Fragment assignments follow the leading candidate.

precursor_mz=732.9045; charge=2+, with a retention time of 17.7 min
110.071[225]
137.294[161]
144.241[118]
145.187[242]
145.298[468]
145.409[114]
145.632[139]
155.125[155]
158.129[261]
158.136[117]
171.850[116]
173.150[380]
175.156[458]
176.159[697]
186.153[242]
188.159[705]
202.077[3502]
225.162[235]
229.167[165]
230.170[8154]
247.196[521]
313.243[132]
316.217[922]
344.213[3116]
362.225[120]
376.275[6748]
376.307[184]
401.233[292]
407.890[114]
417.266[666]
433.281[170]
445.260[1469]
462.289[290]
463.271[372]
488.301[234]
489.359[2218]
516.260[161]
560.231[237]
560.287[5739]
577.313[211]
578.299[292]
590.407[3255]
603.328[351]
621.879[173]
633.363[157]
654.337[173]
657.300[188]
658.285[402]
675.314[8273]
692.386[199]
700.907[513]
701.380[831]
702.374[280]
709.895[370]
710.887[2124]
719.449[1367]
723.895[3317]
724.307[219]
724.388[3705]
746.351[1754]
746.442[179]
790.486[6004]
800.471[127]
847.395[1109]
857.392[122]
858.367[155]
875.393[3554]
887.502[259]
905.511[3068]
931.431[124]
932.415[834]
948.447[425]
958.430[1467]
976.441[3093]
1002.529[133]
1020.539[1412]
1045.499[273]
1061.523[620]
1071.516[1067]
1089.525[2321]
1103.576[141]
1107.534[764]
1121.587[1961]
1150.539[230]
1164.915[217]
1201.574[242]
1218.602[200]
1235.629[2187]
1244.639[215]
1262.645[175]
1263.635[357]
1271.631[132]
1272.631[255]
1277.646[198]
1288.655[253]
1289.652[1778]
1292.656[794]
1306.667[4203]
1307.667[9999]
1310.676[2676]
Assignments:
| m/z | ion |
|---|---|
| 376.28 | y1 |
| 489.36 | y2 |
| 590.41 | y3 |
| 719.45 | y4 |
| 790.49 | y5 |
| 905.51 | y6 |
| 1020.54 | y7 |
| 1121.59 | y8 |
| 344.21 | b1 |
| 445.26 | b2 |
| 560.29 | b3 |
| 675.31 | b4 |
| 746.35 | b5 |
| 875.39 | b6 |
| 976.44 | b7 |
| 1089.53 | b8 |
| 887.50 | y6-H2O |
| 1002.53 | y7-H2O |
| 1103.58 | y8-H2O |
| 657.30 | b4-H2O |
| 658.29 | b4-NH3 |
| 858.37 | b6-NH3 |
| 958.43 | b7-H2O |
| 1071.52 | b8-H2O |
| 316.22 | a1 |
| 417.27 | a2 |
| 847.40 | a6 |
| 948.45 | a7 |
| 1061.52 | a8 |
| 723.90 | parent-H2O^2+ |
| 724.39 | parent-NH3^2+ |
| 230.17 | cleaved tag |
Peptide: (tmt)-NTDDAETIK(tmt)
Conf.: 90%
Close rivals: none in contention
PTMs: a TMT 6/10/11-plex tag on the N-terminus and a TMT 6/10/11-plex tag on K9
Formula: C56[13C]8H107N13[15N]2O23
Calculated monoisotopic mass: 1463.7873 Da
Intensity explained: 64%
Measured neutral mass: 1463.794 Da
Order taken from the database: none

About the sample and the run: The sample analysed here came from Chryseobacterium sp. P567. Sample conditions: strain: WX1; material: cells; time: 24 h; medium: doxycycline degradation medium. The protease here was trypsin. Run on Orbitrap Exploris 480, fragmented with HCD.